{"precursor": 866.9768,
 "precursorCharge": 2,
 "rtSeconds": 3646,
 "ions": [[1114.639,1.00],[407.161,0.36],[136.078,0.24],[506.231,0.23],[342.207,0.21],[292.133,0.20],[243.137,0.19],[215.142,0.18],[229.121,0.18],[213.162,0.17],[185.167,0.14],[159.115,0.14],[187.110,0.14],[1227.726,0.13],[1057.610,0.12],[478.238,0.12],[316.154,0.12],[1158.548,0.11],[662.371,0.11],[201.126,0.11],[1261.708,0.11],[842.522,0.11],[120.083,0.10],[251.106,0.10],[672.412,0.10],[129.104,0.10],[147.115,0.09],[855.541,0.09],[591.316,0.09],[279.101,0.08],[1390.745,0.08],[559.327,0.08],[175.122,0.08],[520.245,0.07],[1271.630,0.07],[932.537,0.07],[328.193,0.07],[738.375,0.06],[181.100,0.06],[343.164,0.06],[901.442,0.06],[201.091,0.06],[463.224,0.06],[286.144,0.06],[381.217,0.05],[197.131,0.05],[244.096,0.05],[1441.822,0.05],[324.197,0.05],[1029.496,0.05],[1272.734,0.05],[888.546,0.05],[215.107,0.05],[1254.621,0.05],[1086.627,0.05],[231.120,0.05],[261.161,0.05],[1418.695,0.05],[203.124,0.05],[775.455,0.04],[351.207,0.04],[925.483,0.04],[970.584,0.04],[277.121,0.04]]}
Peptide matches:
* YQDVIPEIIPNYLR (99%)
Modified residues: none | Monoisotopic mass: 1731.9196 Da | Intensity explained: 39% | Backbone bonds with an ion: 8 of 13 | Species: Carnobacterium maltaromaticum | Neutral mass: 1731.939 Da
Peaks accounted for: Imm-Y 136.078, y1 175.122, b2 292.133, DVI internal 328.193, QDV internal 343.164, b3 407.161, a4 478.238, b4 506.231, y5 662.371, y6 775.455, y7 888.546, y9 1114.639, y10 1227.726, y12 1441.822
Probably mixed in: SVEFLEQYFDSEIK/2 at m/z 867.43, with y1 147.115, b2 187.110, b3 316.154, b4 463.224, y6 738.375, y7 901.442, y8 1029.496, y9 1158.548, y10 1271.630, y11 1418.695

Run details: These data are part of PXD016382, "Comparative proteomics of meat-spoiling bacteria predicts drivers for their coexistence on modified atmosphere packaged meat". Experimental condition: material: bacterial cells; medium: meat simulation medium; time: exponential growth phase. Digestion protease: trypsin. Setup: Q Exactive HF-X, HCD.